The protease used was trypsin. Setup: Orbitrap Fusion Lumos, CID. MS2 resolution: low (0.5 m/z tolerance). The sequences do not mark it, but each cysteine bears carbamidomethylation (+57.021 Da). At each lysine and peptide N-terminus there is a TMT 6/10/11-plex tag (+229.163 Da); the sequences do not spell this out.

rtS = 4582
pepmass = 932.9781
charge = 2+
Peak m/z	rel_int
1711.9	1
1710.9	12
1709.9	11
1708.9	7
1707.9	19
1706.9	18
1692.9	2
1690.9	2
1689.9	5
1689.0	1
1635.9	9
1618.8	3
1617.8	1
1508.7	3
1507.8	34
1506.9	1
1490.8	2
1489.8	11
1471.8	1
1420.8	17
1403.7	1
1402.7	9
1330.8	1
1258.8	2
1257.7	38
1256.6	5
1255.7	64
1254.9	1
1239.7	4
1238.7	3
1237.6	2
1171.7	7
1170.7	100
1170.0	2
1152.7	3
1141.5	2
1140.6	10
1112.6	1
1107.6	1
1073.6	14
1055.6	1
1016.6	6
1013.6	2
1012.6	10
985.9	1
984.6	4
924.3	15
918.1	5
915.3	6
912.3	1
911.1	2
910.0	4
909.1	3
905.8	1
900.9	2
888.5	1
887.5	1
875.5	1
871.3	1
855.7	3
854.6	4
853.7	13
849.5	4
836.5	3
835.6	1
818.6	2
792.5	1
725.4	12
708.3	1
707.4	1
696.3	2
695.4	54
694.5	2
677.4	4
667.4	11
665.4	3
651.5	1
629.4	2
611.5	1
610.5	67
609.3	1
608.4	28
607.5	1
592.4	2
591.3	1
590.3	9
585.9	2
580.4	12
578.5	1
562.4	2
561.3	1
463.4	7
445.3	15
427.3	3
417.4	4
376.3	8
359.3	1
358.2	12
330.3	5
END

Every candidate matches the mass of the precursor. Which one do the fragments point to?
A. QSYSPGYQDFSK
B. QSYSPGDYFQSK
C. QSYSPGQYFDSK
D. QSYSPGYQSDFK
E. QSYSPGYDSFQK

A, that is, QSYSPGYQDFSK. Compare the matched b and y ions: 24 for A, 19 for B, 22 for C, 20 for D and 19 for E.

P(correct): 99%
Peak assignments:
1170.7,y8
610.5,y3
1255.7,b9
695.4,b4
1257.7,y9
1507.8,y11
608.4,b3
1420.8,y10
445.3,b2
924.3,parent-18^2
1073.6,y7
853.7,y5
358.2,b1
725.4,y4
580.4,a3
667.4,a4
1489.8,b11
1140.6,b8
1012.6,b7
1402.7,b10
590.3,b3-18
376.3,y1
463.4,y2
1171.7,y8+i
1016.6,y6
1256.6,b9+i
330.3,a1
854.6,y5+i
849.5,b6
1239.7,y9-18
677.4,b4-18
984.6,a7
417.4,a2
1508.7,y11+i
1152.7,y8-18
1238.7,b9-17
836.5,y5-17
427.3,b2-18
696.3,b4+i
592.4,y3-18
585.9,y8^2
1258.8,y9+i
1141.5,b8+i
1013.6,b7+i
609.3,b3+i
611.5,y3+i